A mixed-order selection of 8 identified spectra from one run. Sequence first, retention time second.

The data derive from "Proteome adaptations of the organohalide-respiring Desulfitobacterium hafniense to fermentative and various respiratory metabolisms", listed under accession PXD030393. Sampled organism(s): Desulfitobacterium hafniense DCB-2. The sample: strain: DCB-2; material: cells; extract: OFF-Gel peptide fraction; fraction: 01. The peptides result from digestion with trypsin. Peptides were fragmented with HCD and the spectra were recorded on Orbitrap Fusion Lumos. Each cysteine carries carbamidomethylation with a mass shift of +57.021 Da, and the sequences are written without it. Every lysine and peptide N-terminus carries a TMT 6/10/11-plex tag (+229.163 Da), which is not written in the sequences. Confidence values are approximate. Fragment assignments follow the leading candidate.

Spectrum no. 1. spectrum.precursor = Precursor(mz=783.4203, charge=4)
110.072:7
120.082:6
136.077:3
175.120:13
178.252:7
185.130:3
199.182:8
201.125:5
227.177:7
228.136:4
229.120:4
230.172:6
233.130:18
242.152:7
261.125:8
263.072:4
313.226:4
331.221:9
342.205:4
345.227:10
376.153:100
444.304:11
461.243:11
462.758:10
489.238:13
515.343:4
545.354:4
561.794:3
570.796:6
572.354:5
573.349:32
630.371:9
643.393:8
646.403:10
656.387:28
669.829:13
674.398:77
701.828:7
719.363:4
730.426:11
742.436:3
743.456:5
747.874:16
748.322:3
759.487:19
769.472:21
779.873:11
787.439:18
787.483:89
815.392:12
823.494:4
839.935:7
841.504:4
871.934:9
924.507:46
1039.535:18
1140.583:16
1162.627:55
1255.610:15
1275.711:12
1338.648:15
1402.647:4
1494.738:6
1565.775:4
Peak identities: y1 175.120, y3 345.227, y5 572.354, y6 643.393, y7 730.426, y9 924.507, y9^2 462.758, y10 1039.535, y11 1140.583, y11^2 570.796, y12 1255.610, y13 1402.647, y13^2 701.828, y15^2 779.873, y16^2 815.392, y17^2 871.934, b1 331.221, b2 444.304, b3 573.349, b4 674.398, b5 787.483, b8 1162.627, b9 1275.711, y11-H2O^2 561.794, y13-CH4SO 1338.648, y13-CH4SO^2 669.829, y15-CH4SO 1494.738, y15-CH4SO^2 747.874, y16-CH4SO 1565.775, y17-CH4SO^2 839.935, b4-H2O 656.387, b5-H2O 769.472, a3 545.354, a4 646.403, a5 759.487, int(LA) 185.130, int(II-CO) 199.182, int(DI-CO) 201.125, int(II) 227.177, int(QV) 228.136, int(DI) 229.120, int(PY-CO) 233.130, int(LAG) 242.152, int(PY) 261.125, int(M(ox)D) 263.072, int(DII) 342.205, int(PYD) 376.153, int(IPYD) 489.238, immonium H 110.072, immonium Y 136.077, cleaved tag 230.172
Rank 1: TIETIPYDIILAGVM(ox)DTDHGSAQVAVR
Assignment confidence: confident
Competing matches: none close
Recorded at 119.5 min

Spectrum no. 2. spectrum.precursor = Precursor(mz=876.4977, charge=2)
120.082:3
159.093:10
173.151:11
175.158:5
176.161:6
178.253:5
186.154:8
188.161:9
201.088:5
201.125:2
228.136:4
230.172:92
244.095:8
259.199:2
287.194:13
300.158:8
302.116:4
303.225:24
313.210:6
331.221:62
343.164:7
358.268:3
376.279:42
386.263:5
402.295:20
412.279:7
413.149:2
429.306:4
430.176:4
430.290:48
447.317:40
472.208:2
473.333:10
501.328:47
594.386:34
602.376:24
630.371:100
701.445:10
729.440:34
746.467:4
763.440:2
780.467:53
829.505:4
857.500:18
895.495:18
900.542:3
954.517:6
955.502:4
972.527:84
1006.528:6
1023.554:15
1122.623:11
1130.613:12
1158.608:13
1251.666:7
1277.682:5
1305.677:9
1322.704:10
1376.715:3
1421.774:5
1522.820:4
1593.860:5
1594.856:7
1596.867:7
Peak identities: y1 376.279, y2 447.317, y3 594.386, y4 780.467, y5 895.495, y6 1023.554, y7 1122.623, y8 1251.666, y9 1322.704, y10 1421.774, b1 331.221, b2 430.290, b3 501.328, b4 630.371, b5 729.440, b6 857.500, b7 972.527, b8 1158.608, b9 1305.677, b10 1376.715, y1-H2O 358.268, y2-H2O 429.306, y4-NH3 763.440, y6-NH3 1006.528, b2-H2O 412.279, b7-H2O 954.517, b7-NH3 955.502, a1 303.225, a2 402.295, a3 473.333, a4 602.376, a5 701.445, a6 829.505, a8 1130.613, a9 1277.682, int(AE) 201.088, int(VQ) 228.136, int(QD) 244.095, int(VAE) 300.158, int(DW) 302.116, int(VQD) 343.164, int(QDW) 430.176, int(EVQD) 472.208, immonium F 120.082, immonium W 159.093, cleaved tag 230.172
Rank 1: TVAEVQDWFAK
Assignment confidence: confident
Competing matches: none close
Recorded at 104.8 min

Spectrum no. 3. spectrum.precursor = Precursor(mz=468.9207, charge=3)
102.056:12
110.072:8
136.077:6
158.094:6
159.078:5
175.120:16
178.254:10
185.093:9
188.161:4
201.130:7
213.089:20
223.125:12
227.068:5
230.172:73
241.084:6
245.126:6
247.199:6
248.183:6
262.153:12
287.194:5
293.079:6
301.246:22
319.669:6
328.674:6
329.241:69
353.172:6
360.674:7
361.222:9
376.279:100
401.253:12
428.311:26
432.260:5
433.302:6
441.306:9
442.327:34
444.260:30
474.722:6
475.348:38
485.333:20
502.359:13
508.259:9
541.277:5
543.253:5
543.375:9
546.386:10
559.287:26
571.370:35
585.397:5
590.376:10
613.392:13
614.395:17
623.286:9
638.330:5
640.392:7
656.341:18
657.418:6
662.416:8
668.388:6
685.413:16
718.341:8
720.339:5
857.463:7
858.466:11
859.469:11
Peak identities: y1 175.120, y2 262.153, y3 361.222, y4 508.259, y5 623.286, y6 720.339, y6^2 360.674, b1 329.241, b2 442.327, b3 571.370, b4 685.413, y1-NH3 158.094, y2-NH3 245.126, y4-CH4SO 444.260, y5-CH4SO 559.287, y6-CH4SO 656.341, y6-CH4SO^2 328.674, b4-NH3 668.388, a1 301.246, a3 543.375, a4 657.418, immonium E 102.056, cleaved tag 230.172
Rank 1: VLENPDM(ox)VSR
Assignment confidence: confident
Competing matches: none close
Recorded at 67.7 min

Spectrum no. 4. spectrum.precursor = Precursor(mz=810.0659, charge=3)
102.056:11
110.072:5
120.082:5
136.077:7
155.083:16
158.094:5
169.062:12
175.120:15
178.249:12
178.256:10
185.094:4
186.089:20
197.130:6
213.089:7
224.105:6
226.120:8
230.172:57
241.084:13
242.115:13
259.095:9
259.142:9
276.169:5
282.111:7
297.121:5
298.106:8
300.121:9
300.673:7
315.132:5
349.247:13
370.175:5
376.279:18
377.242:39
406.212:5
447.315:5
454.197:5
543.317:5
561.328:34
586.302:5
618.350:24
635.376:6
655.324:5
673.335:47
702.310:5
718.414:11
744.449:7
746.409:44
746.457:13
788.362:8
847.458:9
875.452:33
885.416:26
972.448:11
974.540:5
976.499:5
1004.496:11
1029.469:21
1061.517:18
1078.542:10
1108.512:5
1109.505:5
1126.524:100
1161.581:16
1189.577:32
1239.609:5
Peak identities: y1 175.120, y2 276.169, y4 586.302, y5 673.335, y6 788.362, y7 885.416, y8 972.448, y9 1029.469, y10 1126.524, y11 1239.609, b1 377.242, b3 561.328, b4 618.350, b5 746.409, b6 875.452, b7 1004.496, b8 1061.517, b9 1189.577, y1-NH3 158.094, y2-NH3 259.142, y3-NH3 406.212, y5-H2O 655.324, y10-H2O 1108.512, y10-NH3 1109.505, b3-H2O 543.317, a1 349.247, a5 718.414, a6 847.458, a7 976.499, a9 1161.581, int(PG) 155.083, int(PS) 185.094, int(GQ) 186.089, int(PD) 213.089, int(PSG-H2O) 224.105, int(EE-H2O) 241.084, int(PSG) 242.115, int(EE) 259.095, int(SPD-H2O) 282.111, int(GQE-H2O) 297.121, int(SPD) 300.121, int(GQE) 315.132, int(PSGQ) 370.175, int(PGSPD) 454.197, immonium E 102.056, immonium F 120.082, immonium Y 136.077, cleaved tag 230.172
Rank 1: FPSGQEEGQLPGSPDSYFTR
Assignment confidence: confident
Competing matches: none close
Recorded at 93.9 min

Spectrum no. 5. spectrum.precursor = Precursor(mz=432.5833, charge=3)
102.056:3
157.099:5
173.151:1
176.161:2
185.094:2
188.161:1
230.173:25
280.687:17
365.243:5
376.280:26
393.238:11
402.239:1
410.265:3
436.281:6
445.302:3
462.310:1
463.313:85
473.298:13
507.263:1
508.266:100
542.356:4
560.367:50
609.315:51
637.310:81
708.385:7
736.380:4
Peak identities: y1 376.280, y2 463.313, y3 560.367, y3^2 280.687, b1 393.238, b2 508.266, b3 637.310, b4 736.380, y2-H2O 445.302, y3-H2O 542.356, a1 365.243, a3 609.315, a4 708.385, int(PS-CO) 157.099, int(PS) 185.094, immonium E 102.056, cleaved tag 230.173
Rank 1: YDEVPSK
Assignment confidence: confident
Competing matches: none close
Recorded at 67.6 min

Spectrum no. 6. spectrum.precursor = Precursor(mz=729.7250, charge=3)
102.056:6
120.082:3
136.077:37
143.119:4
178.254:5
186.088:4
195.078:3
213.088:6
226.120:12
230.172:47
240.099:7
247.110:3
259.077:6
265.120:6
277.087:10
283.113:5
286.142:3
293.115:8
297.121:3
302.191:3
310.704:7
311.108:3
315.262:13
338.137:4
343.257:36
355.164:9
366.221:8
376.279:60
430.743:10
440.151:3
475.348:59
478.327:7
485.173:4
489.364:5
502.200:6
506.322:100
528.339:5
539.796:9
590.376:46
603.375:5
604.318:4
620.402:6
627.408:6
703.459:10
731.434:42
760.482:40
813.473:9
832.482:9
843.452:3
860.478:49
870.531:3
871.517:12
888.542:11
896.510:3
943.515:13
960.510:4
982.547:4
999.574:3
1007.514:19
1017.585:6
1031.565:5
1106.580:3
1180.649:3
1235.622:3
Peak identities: y1 376.279, y2 475.348, y3 590.376, y4 703.459, y5 760.482, y6 888.542, y7 1017.585, y8 1180.649, b1 343.257, b2 506.322, b3 603.375, b4 731.434, b5 860.478, b6 1007.514, y6-H2O 870.531, y6-NH3 871.517, y7-H2O 999.574, b5-NH3 843.452, b6-CH4SO 943.515, b7-CH4SO 1106.580, b8-CH4SO 1235.622, a1 315.262, a2 478.327, a5 832.482, int(QG) 186.088, int(PQ) 226.120, int(EM(ox)-H2O) 259.077, int(YE-CO) 265.120, int(EM(ox)) 277.087, int(M(ox)Y-CO) 283.113, int(GLD) 286.142, int(YE) 293.115, int(M(ox)Y) 311.108, int(PQE) 355.164, int(EM(ox)Y) 440.151, int(PQEM(ox)) 502.200, immonium E 102.056, immonium Y 136.077, cleaved tag 230.172
Rank 1: IYPQEM(ox)YEQGLDVK
Assignment confidence: confident
Competing matches: none close
Recorded at 89.2 min

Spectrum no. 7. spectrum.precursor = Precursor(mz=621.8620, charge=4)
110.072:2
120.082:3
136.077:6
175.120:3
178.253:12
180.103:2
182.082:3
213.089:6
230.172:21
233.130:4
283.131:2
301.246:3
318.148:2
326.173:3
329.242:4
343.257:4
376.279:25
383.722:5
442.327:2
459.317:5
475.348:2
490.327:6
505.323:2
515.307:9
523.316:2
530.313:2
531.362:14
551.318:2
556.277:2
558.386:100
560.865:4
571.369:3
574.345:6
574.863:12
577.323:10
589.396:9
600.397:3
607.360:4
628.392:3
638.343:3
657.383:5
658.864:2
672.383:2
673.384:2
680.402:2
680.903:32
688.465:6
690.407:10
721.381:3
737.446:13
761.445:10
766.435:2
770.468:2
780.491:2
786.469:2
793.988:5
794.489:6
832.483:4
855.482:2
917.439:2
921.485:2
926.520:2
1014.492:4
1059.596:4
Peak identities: y1 376.279, y2 523.316, y3 638.343, b1 329.242, b2 442.327, b3 571.369, b4 628.392, b6^2 574.863, b8^2 680.903, b9^2 737.446, b10^2 793.988, y2-CH4SO 459.317, y3-CH4SO 574.345, y4-CH4SO 721.381, b8-NH3^2 672.383, a1 301.246, a4 600.397, int(PDL) 326.173, immonium Y 136.077, cleaved tag 230.172, b10^2 iso1 794.489
Rank 1: VLEGYKPDLIIM(ox)DM(ox)K
Assignment confidence: confident
Competing matches: none close
Recorded at 97.7 min

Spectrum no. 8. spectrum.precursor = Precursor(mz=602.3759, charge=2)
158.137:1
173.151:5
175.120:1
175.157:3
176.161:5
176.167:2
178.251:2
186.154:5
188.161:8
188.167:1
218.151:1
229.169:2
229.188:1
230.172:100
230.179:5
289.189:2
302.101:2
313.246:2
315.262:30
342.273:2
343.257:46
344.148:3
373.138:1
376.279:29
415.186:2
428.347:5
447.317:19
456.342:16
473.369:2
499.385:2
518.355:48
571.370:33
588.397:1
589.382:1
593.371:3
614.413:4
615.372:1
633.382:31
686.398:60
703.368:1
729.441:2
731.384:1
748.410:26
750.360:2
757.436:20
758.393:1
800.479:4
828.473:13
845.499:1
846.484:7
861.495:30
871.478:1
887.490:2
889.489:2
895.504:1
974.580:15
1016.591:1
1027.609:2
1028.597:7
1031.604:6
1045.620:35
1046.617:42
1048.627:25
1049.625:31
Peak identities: y1 376.279, y2 447.317, y3 518.355, y4 633.382, y5 748.410, y6 861.495, b1 343.257, b2 456.342, b3 571.370, b4 686.398, b5 757.436, b6 828.473, y4-H2O 615.372, y5-NH3 731.384, a1 315.262, a2 428.347, a5 729.441, a6 800.479, precursor-H2O^2 593.371, int(DDA) 302.101, int(IDD) 344.148, int(DDAA) 373.138, int(IDDA) 415.186, cleaved tag 230.172
Rank 1: LIDDAAK
Assignment confidence: confident
Competing matches: none close
Recorded at 75.4 min